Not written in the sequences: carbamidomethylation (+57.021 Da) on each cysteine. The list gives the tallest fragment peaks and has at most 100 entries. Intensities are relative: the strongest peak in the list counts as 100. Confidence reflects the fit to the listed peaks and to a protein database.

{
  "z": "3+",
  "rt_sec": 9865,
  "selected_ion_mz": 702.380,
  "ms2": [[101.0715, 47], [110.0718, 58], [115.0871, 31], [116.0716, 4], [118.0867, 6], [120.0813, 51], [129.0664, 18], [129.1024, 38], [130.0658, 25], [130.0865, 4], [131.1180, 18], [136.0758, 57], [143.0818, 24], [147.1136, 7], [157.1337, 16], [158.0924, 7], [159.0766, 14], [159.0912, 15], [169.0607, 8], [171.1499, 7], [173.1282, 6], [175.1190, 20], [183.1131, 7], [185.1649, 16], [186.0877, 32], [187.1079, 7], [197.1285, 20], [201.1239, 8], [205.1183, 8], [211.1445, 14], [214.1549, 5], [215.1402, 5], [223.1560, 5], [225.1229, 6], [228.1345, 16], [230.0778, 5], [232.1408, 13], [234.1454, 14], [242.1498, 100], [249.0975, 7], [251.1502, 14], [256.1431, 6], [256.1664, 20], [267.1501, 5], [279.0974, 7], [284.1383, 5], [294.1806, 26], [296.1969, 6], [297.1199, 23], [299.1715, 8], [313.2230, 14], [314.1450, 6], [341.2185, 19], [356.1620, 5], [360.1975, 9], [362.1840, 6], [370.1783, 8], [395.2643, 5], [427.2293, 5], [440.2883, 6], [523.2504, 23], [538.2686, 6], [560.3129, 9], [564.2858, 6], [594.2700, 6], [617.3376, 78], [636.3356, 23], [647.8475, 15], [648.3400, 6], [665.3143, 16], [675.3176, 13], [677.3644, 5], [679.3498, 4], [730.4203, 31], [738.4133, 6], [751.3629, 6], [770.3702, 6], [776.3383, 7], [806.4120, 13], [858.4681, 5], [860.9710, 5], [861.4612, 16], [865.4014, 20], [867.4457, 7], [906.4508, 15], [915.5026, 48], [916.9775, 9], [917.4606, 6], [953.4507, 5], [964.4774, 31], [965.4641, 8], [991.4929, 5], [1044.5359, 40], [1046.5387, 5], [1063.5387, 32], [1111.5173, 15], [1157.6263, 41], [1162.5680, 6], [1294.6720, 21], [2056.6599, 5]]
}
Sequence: AALQGQLQHLEGQLGSLQGR isolated at M+1 (prob. 85%)
Chemical formula: C89H150N30O29
Calculated mass: 2103.1185 Da
Matched intensity: 34%
Protein match: Coiled-coil domain-containing protein 88B (CCDC88B, A6NC98)
Residues: 995-1014
Species: Homo sapiens
Order not shown by the fragments: Q4-Q8, G12-Q13, S16-L17
Peaks accounted for: 101.07 -> imm(Q), 110.07 -> imm(H), 115.09 -> a2, 143.08 -> b2, 158.09 -> y1-NH3, 175.12 -> y1, 232.14 -> y2, 256.17 -> b3, 299.17 -> internal LQG, 314.15 -> internal QGQ, 360.20 -> y3, 427.23 -> internal LQGQ, 560.31 -> y5, 617.34 -> y6, 647.85 -> y12 2+, 679.35 -> b13-NH3 2+, 730.42 -> y7, 915.50 -> y9, 1044.54 -> y10, 1157.63 -> y11, 1294.67 -> y12

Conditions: Species of origin: Homo sapiens. Recorded for this sample: material: peripheral blood mononuclear cells; treatment: untreated control; extract: cytoplasmic proteins; method: LC-MS/MS, Q Exactive. Protease: trypsin. Fragmentation = HCD.